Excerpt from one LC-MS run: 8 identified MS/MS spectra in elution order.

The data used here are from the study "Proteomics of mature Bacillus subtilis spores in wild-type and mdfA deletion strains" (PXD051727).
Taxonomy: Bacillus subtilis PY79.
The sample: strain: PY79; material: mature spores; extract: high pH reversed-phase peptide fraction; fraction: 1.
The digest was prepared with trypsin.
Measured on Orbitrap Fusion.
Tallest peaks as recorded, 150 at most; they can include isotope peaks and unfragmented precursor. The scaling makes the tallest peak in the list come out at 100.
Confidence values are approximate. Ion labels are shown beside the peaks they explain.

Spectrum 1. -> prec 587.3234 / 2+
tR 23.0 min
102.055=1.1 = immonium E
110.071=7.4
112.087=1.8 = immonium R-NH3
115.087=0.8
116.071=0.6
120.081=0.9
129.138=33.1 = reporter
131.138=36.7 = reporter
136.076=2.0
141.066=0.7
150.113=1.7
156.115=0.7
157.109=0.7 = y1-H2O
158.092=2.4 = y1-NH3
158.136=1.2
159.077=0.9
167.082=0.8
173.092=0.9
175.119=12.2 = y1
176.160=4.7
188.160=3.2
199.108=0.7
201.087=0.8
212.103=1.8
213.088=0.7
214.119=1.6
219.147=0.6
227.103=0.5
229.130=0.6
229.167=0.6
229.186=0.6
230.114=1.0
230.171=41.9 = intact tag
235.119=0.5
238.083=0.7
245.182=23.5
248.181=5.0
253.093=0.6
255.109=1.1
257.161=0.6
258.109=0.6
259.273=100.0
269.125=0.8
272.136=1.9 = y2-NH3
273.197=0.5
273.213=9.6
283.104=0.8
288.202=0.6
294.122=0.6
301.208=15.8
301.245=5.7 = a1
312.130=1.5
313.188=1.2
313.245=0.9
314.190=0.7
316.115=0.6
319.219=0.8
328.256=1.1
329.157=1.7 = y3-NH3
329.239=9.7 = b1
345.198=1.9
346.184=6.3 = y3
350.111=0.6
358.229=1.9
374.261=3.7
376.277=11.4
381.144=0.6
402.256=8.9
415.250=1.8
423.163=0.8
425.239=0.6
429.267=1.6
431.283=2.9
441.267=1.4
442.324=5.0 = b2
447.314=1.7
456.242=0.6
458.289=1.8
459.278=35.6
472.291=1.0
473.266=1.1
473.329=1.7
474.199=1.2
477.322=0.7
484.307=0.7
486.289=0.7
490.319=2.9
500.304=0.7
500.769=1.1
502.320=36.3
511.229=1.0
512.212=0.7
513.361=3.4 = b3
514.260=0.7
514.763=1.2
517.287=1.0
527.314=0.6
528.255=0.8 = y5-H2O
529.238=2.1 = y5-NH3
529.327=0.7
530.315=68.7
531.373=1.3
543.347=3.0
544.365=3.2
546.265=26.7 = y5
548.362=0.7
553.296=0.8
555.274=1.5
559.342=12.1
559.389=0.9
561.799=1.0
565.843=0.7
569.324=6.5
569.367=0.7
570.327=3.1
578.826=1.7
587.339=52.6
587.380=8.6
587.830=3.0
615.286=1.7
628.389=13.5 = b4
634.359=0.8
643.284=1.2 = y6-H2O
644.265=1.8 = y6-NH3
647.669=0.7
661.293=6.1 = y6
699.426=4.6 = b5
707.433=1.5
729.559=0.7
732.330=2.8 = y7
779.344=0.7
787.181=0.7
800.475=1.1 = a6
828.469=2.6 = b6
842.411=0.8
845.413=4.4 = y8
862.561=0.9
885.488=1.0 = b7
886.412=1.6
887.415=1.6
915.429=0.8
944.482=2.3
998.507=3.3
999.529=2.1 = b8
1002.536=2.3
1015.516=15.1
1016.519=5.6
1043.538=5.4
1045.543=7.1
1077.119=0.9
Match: (tmt)-VIAN(deam)AEGNR
Chance of being right: 99%

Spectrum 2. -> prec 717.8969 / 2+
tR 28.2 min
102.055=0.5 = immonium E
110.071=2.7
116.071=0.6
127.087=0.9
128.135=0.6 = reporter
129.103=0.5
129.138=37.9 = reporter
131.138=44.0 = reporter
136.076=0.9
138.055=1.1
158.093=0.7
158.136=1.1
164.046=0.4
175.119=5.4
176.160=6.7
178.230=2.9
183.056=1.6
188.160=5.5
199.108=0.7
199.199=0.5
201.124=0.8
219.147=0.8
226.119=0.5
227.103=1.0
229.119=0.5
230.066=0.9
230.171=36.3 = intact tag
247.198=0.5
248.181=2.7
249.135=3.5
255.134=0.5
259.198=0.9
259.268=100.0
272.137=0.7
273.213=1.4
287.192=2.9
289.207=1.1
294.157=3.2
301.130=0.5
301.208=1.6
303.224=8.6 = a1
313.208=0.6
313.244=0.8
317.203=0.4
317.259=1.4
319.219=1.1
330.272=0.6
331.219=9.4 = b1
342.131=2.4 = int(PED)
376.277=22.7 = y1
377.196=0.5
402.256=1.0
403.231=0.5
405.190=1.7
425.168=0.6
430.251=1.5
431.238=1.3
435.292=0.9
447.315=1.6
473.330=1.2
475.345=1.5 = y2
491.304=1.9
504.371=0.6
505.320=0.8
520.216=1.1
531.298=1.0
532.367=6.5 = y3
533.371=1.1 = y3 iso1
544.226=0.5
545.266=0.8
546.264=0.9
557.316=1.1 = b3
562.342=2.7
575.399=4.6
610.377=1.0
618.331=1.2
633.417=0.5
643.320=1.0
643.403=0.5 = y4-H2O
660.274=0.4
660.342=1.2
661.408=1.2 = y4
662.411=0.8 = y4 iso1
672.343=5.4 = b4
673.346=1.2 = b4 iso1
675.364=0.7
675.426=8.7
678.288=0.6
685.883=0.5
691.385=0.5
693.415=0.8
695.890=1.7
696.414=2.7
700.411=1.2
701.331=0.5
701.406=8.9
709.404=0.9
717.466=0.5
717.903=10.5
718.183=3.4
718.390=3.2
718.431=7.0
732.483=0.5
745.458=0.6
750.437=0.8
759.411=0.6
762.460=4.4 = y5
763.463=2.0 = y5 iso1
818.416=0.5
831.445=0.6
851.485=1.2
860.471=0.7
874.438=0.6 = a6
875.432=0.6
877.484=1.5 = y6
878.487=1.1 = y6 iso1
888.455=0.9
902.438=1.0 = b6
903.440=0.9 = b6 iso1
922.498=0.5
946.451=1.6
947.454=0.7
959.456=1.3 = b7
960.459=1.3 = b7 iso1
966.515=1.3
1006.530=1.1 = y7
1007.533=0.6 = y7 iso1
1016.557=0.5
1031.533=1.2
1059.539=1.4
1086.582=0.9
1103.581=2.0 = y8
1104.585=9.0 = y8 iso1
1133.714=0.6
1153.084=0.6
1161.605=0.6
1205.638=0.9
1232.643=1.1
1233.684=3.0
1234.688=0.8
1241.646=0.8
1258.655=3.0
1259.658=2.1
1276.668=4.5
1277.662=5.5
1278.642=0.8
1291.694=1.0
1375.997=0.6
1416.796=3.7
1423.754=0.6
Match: (tmt)-TPEDTEGVK(tmt) with an M+1 precursor
Chance of being right: 99%

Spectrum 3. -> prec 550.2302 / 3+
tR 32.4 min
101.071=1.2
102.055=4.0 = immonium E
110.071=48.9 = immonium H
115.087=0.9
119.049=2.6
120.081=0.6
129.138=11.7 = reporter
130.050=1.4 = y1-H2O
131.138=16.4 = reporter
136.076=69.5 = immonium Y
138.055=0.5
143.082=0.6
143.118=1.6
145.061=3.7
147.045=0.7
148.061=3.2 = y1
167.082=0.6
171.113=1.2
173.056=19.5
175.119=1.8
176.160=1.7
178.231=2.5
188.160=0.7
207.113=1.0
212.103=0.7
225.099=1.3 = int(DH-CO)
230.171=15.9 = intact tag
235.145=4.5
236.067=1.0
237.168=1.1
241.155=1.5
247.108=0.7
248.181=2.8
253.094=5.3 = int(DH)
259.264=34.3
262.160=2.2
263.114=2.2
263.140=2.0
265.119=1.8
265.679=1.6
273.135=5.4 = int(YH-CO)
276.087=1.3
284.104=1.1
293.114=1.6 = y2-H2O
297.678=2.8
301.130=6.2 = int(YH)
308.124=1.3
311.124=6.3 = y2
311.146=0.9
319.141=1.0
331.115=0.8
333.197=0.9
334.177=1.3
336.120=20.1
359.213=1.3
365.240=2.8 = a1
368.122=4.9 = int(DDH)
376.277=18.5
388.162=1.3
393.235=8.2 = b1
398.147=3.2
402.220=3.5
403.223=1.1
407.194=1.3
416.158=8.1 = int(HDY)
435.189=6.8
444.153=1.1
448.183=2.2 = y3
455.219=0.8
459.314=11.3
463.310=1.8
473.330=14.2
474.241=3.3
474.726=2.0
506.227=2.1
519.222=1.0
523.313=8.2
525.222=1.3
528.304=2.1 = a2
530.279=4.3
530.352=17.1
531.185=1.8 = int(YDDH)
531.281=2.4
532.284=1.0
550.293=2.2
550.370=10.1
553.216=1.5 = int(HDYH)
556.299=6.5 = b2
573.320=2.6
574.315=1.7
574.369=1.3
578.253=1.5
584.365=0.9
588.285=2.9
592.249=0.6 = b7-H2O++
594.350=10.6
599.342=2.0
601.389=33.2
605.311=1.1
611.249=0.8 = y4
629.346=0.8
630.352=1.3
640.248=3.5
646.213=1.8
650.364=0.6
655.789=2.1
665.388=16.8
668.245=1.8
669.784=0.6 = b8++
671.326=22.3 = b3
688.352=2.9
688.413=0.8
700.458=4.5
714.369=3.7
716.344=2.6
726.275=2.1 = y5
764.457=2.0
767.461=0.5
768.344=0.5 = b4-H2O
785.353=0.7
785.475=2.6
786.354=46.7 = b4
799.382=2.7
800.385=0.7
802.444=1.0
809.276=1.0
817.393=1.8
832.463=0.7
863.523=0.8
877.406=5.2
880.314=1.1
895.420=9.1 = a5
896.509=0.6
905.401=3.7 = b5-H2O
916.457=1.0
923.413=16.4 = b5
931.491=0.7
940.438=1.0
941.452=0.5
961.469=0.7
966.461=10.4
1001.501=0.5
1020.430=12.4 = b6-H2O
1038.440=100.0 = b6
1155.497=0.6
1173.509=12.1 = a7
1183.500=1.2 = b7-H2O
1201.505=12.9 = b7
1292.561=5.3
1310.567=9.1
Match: (tmt)-YYDDHDYHYE
Chance of being right: 99%

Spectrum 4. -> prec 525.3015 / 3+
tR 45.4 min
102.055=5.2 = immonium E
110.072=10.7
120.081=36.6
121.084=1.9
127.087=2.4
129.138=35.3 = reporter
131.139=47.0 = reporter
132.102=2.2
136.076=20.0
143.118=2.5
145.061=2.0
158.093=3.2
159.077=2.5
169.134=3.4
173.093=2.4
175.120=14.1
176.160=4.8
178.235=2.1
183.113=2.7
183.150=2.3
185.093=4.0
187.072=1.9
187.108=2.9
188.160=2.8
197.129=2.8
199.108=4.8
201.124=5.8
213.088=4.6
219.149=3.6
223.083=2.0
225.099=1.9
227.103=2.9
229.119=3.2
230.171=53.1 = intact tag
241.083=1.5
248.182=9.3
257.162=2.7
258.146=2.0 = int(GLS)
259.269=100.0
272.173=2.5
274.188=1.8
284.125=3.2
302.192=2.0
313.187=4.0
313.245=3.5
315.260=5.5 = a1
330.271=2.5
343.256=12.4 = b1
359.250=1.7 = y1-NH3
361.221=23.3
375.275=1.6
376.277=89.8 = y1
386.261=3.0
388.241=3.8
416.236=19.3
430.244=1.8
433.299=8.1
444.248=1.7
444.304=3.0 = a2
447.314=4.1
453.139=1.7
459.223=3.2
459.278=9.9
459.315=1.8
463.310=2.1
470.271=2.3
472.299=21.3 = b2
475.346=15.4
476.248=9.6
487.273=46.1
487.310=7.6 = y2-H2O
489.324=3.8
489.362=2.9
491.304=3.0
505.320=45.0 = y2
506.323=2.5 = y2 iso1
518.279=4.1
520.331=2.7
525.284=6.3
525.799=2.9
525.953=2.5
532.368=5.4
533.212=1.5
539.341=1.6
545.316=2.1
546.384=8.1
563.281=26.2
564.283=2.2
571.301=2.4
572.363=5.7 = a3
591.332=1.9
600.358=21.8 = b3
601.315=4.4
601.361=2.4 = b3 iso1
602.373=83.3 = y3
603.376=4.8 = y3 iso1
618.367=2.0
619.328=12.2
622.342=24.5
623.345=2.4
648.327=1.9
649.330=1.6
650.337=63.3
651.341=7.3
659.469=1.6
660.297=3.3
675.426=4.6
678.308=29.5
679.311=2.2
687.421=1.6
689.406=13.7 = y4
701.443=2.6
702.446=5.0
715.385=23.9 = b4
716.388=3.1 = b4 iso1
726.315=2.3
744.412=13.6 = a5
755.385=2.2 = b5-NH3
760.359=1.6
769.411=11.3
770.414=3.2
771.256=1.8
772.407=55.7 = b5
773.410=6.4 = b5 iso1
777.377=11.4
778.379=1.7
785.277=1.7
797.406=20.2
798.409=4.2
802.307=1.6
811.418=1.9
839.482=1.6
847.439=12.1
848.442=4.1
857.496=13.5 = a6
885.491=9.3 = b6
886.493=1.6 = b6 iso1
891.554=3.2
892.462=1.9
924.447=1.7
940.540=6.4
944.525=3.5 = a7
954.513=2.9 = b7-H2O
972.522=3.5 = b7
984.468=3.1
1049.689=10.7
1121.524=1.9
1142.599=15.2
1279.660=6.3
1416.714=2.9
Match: (tmt)-LEQN(deam)GLSPEK(tmt)
Chance of being right: 99%

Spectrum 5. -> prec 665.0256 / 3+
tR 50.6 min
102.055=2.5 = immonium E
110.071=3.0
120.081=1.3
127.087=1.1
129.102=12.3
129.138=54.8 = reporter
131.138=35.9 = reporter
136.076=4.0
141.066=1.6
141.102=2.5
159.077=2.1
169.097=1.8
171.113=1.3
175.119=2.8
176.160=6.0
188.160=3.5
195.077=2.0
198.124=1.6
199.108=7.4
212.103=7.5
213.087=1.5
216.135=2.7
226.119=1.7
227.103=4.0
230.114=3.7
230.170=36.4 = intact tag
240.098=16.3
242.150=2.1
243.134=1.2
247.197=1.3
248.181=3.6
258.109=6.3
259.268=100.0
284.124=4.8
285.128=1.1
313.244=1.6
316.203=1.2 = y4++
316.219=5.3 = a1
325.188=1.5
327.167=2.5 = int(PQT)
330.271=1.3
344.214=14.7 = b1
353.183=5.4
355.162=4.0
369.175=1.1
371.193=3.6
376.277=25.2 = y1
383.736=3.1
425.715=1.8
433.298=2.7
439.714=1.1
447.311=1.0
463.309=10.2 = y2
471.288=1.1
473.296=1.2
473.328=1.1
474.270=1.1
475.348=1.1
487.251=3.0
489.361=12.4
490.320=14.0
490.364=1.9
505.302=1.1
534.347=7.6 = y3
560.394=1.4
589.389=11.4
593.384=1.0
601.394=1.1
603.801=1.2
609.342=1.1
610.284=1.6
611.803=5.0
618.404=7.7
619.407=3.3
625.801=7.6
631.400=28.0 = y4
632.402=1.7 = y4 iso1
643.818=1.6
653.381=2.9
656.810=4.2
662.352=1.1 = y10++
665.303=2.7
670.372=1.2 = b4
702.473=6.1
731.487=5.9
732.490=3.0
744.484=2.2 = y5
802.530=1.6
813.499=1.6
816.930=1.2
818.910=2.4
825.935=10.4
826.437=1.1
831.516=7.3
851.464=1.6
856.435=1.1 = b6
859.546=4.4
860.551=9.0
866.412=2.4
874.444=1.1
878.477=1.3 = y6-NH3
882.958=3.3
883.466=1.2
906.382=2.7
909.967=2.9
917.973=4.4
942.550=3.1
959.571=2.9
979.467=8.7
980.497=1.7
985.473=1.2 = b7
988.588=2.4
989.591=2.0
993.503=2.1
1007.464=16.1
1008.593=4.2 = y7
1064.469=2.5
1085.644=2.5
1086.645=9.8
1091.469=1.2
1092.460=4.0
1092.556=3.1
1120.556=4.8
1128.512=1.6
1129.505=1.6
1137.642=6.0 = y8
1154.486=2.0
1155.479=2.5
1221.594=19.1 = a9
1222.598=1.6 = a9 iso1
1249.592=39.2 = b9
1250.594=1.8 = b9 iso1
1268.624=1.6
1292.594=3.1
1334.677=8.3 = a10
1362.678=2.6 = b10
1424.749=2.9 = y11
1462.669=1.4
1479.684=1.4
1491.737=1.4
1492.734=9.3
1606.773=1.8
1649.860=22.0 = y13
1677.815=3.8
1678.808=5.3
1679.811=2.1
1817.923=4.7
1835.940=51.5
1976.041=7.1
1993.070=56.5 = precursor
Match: (tmt)-NPQTGEEIEIPASK(tmt) plus a sodium ion in place of a proton (+21.982 Da), site not determined
Chance of being right: 90%

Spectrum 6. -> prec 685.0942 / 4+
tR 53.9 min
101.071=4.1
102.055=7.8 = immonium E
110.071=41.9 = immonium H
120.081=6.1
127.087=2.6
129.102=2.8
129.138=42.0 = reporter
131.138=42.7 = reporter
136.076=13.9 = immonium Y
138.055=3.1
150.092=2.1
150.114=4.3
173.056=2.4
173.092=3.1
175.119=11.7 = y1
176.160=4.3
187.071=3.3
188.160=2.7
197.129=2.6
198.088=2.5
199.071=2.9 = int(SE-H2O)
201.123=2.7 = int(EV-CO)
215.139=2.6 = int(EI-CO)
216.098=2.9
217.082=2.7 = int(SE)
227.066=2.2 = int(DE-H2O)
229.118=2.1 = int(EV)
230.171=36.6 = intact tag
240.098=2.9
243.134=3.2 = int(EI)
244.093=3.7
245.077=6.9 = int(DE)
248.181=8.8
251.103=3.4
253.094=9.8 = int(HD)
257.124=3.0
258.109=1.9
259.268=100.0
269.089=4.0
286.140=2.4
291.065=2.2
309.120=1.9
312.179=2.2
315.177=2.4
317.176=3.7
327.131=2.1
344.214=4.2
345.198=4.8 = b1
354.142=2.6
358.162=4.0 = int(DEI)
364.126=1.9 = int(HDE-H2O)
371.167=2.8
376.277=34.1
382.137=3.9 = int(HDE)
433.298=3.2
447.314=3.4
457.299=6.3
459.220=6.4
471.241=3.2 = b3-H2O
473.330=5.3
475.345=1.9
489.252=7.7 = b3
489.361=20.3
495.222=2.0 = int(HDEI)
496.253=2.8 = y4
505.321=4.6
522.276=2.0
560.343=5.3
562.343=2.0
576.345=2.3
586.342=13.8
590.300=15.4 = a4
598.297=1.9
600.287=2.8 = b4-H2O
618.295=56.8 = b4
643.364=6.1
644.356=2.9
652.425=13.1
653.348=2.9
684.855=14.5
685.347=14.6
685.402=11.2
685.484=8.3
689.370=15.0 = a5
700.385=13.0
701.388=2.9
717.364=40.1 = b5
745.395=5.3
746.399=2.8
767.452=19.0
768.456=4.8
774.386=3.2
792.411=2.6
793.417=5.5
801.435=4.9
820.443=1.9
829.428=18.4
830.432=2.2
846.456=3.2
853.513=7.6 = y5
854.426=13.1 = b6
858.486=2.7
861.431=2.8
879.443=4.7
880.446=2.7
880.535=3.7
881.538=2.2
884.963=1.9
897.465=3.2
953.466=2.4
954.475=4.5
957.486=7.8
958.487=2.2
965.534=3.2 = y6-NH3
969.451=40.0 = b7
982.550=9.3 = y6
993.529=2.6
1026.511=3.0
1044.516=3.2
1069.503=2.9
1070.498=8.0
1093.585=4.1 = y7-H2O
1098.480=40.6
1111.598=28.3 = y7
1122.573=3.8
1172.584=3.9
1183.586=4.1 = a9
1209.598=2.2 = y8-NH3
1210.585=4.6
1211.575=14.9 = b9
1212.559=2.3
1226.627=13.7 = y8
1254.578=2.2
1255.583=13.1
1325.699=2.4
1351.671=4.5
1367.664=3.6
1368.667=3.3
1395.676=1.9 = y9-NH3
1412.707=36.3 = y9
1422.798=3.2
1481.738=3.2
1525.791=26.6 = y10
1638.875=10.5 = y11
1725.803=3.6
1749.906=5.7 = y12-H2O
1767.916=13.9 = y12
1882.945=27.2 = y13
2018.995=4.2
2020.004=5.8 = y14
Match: (tmt)-N(deam)GSEVHDEIIWDEEK(tmt)GYTR with an M+1 precursor
Chance of being right: 90%

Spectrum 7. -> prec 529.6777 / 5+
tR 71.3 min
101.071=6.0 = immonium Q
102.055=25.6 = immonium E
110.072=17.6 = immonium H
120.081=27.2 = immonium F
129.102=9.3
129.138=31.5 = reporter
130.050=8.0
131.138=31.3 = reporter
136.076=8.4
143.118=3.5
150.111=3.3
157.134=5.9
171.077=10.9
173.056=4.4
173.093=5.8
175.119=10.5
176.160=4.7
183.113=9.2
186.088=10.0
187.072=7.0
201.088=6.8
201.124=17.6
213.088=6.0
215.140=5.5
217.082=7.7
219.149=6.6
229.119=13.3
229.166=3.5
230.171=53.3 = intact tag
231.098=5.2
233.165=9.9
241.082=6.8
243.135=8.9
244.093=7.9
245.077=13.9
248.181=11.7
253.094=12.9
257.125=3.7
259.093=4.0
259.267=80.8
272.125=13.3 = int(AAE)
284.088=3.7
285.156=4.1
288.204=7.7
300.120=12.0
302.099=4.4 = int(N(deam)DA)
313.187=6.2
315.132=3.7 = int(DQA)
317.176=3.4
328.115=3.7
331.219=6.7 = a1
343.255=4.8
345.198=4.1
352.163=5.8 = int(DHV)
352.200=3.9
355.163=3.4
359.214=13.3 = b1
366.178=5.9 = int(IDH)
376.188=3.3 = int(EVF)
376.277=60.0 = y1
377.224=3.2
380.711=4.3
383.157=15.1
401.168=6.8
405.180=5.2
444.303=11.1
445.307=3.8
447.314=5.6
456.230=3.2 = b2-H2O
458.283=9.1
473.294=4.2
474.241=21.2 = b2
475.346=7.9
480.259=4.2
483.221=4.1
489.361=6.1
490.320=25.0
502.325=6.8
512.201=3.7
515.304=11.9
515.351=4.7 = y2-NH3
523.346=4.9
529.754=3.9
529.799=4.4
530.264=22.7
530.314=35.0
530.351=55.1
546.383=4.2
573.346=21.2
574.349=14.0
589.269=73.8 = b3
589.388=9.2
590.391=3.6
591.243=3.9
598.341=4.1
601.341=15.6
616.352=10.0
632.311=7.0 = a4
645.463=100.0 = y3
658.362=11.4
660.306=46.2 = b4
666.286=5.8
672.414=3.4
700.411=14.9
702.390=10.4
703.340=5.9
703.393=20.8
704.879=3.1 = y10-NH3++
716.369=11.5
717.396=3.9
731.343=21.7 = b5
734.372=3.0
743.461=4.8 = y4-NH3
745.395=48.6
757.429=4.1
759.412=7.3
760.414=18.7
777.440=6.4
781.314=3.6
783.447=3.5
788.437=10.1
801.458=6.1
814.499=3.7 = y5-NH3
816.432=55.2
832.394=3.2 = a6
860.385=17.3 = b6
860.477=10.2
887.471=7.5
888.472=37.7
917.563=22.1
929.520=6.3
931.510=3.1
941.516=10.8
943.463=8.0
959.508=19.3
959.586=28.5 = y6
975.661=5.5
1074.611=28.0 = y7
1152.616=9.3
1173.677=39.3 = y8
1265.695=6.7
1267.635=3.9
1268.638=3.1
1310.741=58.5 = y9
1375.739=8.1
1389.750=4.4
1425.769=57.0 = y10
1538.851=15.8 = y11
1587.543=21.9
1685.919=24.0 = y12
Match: (tmt)-EN(deam)DAAEVFIDHVDQADIRK(tmt)
Chance of being right: 99%

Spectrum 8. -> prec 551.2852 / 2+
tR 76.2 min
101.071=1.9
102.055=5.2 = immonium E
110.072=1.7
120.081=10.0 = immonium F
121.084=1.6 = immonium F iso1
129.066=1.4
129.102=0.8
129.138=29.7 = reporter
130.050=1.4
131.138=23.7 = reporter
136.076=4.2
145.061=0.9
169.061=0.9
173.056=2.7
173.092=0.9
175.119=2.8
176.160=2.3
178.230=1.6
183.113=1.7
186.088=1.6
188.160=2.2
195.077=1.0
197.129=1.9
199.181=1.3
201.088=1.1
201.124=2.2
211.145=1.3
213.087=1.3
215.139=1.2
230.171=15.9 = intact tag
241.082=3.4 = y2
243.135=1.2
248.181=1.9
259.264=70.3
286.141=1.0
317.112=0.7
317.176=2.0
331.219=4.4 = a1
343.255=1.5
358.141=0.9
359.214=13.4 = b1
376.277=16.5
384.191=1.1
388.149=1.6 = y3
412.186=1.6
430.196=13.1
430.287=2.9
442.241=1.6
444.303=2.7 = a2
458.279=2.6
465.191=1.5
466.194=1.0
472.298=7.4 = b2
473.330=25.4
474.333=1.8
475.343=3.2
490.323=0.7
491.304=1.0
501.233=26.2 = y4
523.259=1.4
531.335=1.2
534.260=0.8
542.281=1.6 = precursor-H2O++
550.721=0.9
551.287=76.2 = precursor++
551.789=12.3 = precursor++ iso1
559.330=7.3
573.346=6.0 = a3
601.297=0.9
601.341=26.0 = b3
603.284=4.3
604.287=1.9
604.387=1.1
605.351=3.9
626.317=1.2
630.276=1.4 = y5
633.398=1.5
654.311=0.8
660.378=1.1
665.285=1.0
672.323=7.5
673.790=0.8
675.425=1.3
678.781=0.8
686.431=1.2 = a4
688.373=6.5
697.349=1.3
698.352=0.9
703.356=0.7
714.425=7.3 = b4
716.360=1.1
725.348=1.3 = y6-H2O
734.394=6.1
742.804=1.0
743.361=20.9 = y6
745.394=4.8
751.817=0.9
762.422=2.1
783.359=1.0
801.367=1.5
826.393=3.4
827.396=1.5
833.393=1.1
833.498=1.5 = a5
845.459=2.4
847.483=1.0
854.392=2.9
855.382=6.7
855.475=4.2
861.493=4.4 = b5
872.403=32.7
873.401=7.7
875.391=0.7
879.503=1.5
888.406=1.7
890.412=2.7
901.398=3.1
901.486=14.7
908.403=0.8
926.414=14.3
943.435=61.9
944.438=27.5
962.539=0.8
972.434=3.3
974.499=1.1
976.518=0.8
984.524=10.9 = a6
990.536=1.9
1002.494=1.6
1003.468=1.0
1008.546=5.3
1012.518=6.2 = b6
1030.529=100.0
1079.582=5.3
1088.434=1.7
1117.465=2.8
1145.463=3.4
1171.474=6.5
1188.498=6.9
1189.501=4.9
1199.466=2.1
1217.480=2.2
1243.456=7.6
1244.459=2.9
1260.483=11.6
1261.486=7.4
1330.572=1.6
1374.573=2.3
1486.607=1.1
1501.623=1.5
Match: (tmt)-EIEIFEA + a sodium ion in place of a proton (+21.982 Da) (site open)
Chance of being right: 90%